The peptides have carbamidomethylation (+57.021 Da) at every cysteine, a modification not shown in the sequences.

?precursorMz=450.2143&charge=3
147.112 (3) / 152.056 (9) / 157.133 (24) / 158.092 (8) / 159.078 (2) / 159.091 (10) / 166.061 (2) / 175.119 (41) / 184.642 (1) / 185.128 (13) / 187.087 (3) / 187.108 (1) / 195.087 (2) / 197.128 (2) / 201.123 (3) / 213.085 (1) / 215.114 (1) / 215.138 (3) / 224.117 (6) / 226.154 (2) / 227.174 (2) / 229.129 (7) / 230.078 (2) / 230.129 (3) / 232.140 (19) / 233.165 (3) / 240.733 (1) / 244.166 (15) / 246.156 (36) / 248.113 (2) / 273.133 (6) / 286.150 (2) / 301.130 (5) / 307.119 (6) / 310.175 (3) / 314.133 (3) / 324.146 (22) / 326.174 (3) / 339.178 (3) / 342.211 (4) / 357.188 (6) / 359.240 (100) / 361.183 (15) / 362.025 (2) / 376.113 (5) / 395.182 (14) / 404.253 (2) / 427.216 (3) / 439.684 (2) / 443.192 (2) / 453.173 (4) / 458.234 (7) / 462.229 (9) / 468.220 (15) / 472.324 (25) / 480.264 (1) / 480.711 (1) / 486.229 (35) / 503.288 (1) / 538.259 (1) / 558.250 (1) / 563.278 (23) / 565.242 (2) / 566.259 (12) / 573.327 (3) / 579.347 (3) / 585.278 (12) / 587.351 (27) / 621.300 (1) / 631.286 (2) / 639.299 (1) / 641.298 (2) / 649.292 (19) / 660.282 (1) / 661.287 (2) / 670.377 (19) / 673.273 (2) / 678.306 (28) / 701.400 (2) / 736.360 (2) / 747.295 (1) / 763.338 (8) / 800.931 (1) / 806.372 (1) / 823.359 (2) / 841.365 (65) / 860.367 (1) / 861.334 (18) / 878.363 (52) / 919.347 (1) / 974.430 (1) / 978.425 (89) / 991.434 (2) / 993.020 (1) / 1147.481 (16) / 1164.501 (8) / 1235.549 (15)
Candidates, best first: {"LAWHYDTTEGR": "high"}
Modified residues: none
Explained intensity: 44%
Cleavages seen: 10 of 10
Neutral mass: 1347.621 Da
Peak labels: 157.133 [a2], 158.092 [y1-NH3], 159.091 [imm. W], 175.119 [y1], 185.128 [b2], 215.114 [y2-NH3], 232.140 [y2], 273.133 [y5-H2O 2+], 301.130 [int. HY], 324.146 [int. WH], 361.183 [y3], 395.182 [int. AWH], 462.229 [y4], 480.711 [y8-H2O 2+], 563.278 [y5], 661.287 [y6-NH3], 678.306 [y6], 823.359 [y7-H2O], 841.365 [y7], 978.425 [y8], 1147.481 [y9-NH3], 1164.501 [y9], 1235.549 [y10]

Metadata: Biological source: Caenorhabditis elegans. Recorded for this sample: material: whole worm lysate, RNA bait pulldown; time: gravid adult; medium: NGM plates with E. coli HB101. Proteins were cut into peptides with trypsin. Data acquired on Q Exactive. Fragments with a clear isotope pattern were recalculated as singly charged ions.